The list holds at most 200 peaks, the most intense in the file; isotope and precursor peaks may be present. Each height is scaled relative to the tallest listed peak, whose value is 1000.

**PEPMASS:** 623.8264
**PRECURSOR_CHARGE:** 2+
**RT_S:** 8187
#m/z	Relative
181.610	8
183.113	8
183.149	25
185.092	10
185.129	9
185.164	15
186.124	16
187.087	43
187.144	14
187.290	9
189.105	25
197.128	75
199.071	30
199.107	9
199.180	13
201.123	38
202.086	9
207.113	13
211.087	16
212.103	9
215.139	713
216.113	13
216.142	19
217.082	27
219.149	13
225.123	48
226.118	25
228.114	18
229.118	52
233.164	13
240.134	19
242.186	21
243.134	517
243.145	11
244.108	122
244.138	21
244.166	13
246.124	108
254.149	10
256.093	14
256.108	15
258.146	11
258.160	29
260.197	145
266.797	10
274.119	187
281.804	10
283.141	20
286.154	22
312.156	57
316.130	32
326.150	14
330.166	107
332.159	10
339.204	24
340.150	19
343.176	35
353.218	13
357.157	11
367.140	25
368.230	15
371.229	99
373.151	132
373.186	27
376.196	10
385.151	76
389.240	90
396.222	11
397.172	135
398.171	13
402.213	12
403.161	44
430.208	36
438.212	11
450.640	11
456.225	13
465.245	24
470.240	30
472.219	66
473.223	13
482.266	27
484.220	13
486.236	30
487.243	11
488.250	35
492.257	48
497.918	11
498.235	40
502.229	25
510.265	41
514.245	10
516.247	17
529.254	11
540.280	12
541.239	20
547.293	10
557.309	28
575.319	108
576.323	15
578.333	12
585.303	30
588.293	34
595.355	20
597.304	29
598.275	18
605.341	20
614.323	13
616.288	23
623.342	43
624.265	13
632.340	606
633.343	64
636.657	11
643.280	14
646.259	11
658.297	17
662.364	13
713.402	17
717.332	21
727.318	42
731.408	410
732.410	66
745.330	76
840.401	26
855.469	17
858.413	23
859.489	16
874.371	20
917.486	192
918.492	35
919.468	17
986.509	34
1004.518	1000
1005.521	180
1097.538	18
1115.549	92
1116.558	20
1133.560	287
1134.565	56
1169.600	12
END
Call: IESWVGWELK
Conf.: 99%
PTMs: none | Molecular formula: C60H87N13O16 | Calculated mass: 1245.6394 Da | Share of listed intensity explained: 79% | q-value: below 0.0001 | Source protein: Uncharacterized protein (CT1184, Q8KD70) | Location: 56-65 | Measured neutral mass: 1245.638 Da
Identified fragments: 199.07 = int. ES-H2O, 215.14 = a2, 216.11 = int. GW-CO, 216.14 = a2 13C, 217.08 = int. ES, 225.12 = b2-H2O, 242.19 = y2-H2O, 243.13 = b2, 244.11 = int. GW, 244.14 = b2 13C, 246.12 = int. SW-CO, 256.11 = int. SW-H2O, 258.16 = int. WV-CO, 260.20 = y2, 274.12 = int. SW, 286.15 = int. WV, 312.16 = b3-H2O, 316.13 = int. WE, 330.17 = b3, 343.18 = int. WVG, 371.23 = y3-H2O, 373.15 = int. GWE, 373.19 = int. SWV, 385.15 = int. ESW-H2O, 389.24 = y3, 403.16 = int. ESW, 430.21 = int. SWVG, 472.22 = int. VGWE, 473.22 = int. VGWE 13C, 486.24 = int. GWEL, 487.24 = int. GWEL 13C, 488.25 = a4, 498.24 = b4-H2O, 502.23 = int. ESWV, 516.25 = b4, 529.25 = int. WVGW, 557.31 = y4-H2O, 575.32 = y4, 576.32 = y4 13C, 597.30 = b5-H2O, 614.32 = y5-H2O, 632.34 = y5, 633.34 = y5 13C, 713.40 = y6-H2O, 731.41 = y6, 732.41 = y6 13C, 840.40 = b7-H2O, 858.41 = b7, 917.49 = y7, 918.49 = y7 13C, 986.51 = y8-H2O, 1004.52 = y8, 1005.52 = y8 13C, 1115.55 = y9-H2O, 1116.56 = y9-H2O 13C, 1133.56 = y9, 1134.57 = y9 13C

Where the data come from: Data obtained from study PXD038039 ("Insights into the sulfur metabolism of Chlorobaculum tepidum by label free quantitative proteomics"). The biological material was derived from Chlorobaculum tepidum TLS. Digested with trypsin. Fragmentation was done with HCD.